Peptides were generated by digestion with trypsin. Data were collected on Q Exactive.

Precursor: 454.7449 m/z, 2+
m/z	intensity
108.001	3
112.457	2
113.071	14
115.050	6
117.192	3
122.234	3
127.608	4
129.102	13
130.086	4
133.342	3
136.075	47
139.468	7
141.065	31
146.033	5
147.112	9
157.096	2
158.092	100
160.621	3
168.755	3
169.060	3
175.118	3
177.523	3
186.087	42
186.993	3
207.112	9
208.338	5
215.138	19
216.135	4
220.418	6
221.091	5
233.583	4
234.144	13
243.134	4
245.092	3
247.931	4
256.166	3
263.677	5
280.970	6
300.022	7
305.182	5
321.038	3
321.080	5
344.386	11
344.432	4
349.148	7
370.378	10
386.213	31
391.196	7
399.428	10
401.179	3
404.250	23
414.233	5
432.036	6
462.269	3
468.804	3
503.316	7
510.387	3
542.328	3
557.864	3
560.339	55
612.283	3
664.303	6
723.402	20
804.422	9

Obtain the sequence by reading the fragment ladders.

Taking the precursor at m/z 454.7449 with its charge of 2+, we get a neutral mass of 907.475 Da.

From a start of water plus a proton (19.018), the y ions read from the C-terminal end:
y1 147.112: +128.094 = K
y2 234.144: +87.032 = S
y3 305.182: +71.038 = A
y4 404.250: +99.068 = V
y5 503.316: +99.066 = V
y6 560.339: +57.023 = G
y7 723.402: +163.063 = Y
Difference between MH+ and the last y ion: 185.08 = possibly A + N, or G + Q

b series, read from the N-terminus, starting from a proton (1.007):
b2 186.087: +185.080 = possibly A + N, or G + Q
b3 349.148: +163.061 = Y

The steps fix <185.080>YGVVASK, where a mass stands for residues that they leave open.

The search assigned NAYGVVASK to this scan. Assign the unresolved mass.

- NA: calculated 185.080, observed 185.080
Total: 907.476 Da calculated, 907.475 Da from the precursor.

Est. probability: 99%
Ions assigned:
129.102,y1-H2O
130.086,y1-NH3
136.075,imm(Y)
147.112,y1
157.096,int GV
158.092,a2
169.060,b2-NH3
186.087,b2
216.135,y2-H2O
221.091,int YG
234.144,y2
256.166,int GVV
305.182,y3
349.148,b3
391.196,int AYGV
404.250,y4
503.316,y5
542.328,y6-H2O
560.339,y6
723.402,y7